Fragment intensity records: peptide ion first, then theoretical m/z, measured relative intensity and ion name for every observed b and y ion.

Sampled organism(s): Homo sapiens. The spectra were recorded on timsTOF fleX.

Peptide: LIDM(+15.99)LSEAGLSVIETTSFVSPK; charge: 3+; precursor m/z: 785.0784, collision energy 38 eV
689.354 8 <b6>
866.462 15 <y8>
889.434 29 <b8>
946.455 54 <b9>
995.504 100 <y9>
1059.539 35 <b10>
1108.589 44 <y10>
1358.724 32 <b13>

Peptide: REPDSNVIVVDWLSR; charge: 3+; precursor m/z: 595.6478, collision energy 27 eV
798.374 22 <b7>
874.478 56 <y7>
911.458 44 <b8>
987.562 100 <y8>
1010.527 80 <b9>

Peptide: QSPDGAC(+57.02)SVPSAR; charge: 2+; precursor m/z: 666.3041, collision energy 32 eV
776.372 42 <y7>
902.367 58 <b9>
904.431 37 <y9>
1019.457 75 <y10>
1116.510 100 <y11>